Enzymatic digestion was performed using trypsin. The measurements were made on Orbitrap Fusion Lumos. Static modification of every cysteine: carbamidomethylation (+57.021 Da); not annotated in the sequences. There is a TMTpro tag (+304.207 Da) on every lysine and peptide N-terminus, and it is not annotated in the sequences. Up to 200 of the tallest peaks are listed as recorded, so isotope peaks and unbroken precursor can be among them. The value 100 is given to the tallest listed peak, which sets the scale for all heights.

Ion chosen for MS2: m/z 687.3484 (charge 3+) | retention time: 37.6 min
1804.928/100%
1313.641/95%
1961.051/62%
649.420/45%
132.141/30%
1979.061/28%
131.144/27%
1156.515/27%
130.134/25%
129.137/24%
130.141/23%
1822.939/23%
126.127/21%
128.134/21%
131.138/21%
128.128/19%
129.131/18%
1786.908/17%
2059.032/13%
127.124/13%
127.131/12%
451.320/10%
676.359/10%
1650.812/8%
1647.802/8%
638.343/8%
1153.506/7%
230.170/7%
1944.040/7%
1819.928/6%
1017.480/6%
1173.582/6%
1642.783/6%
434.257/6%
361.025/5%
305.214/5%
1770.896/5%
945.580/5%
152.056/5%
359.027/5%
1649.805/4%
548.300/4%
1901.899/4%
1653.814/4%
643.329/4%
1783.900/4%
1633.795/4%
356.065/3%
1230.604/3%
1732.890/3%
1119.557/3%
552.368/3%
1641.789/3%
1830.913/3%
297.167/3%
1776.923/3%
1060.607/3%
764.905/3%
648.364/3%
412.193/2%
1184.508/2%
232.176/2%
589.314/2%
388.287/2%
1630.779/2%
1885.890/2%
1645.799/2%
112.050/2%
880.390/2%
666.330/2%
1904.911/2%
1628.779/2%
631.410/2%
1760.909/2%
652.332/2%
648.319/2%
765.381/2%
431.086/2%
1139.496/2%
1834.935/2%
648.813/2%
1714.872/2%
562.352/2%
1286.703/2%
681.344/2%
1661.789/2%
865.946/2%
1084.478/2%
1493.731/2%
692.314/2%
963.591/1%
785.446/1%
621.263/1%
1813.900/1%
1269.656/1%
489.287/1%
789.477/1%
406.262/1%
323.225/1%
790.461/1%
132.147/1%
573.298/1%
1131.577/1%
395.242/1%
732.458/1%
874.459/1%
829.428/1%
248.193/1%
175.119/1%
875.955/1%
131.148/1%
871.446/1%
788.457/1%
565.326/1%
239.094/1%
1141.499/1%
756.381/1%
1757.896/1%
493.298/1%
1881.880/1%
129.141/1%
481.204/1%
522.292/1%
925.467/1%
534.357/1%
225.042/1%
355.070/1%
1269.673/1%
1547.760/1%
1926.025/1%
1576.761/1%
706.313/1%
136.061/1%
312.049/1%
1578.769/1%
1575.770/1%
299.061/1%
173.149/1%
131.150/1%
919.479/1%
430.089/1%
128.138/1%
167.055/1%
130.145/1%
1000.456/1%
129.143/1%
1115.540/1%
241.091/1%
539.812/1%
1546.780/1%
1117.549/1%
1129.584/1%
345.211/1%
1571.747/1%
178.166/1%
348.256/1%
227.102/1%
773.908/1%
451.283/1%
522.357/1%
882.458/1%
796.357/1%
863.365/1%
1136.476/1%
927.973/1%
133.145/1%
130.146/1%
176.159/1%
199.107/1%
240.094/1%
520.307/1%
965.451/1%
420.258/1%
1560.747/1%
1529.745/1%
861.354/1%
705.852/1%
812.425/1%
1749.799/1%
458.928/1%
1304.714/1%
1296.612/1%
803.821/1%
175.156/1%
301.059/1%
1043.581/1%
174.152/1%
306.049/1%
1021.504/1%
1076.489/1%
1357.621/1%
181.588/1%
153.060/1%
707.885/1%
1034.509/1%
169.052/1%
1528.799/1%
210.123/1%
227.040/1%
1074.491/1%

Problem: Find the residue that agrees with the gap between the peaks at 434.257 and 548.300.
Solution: Delta = 114.043; match: asparagine (N) (residue mass 114.043).

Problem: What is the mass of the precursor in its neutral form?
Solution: 2059.023 Da, obtained as 3 × (m/z − 1.00728).

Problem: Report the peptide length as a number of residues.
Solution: The peptide is 12 residues long.

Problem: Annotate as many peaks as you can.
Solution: y1 = 451.320, y2 = 552.368, y3 = 649.420, b1 = 434.257, b2 = 548.300, b3 = 676.359, b6 = 1017.480, b7 = 1173.582, b8 = 1230.604, b9++ = 706.313, y2-H2O = 534.357, y3-H2O = 631.410, y4-H3PO4 = 732.458, y4-H2O = 812.425, y5-H3PO4 = 789.477, y5-H3PO4++ = 395.242, y6-H3PO4 = 945.580, y7-H3PO4 = 1060.607, y9-H3PO4 = 1286.703, y10-H3PO4++ = 707.885, y11-H3PO4 = 1528.799, y11-H3PO4++ = 764.905, b4-NH3 = 756.381, b6-NH3 = 1000.456, b9-H3PO4 = 1313.641, b10-H3PO4++ = 705.852, b11-H2O++ = 796.357, a1 = 406.262, a2 = 520.307, a3 = 648.364, prec-H2O+++ = 681.344, intact tag = 305.214, reporter = 126.127, reporter = 127.124, reporter = 127.131, reporter = 128.128, reporter = 128.134, reporter = 128.138, reporter = 129.131, reporter = 129.137, reporter = 129.141, reporter = 129.143, reporter = 130.134, reporter = 130.141, reporter = 130.145, reporter = 130.146, reporter = 131.138, reporter = 131.144, reporter = 131.148, reporter = 131.150, reporter = 132.141, reporter = 132.147, reporter = 133.145

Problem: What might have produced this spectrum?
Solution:
* ENQPEDRGT[Phospho]PTK: near certain

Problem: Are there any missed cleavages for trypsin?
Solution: 1 found, after R7.

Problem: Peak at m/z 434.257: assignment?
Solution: m/z 434.257 is b1: the first residue (E), charge 1+.

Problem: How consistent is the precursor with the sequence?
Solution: With a calculated m/z of 687.3484, the error comes to +0.1 ppm.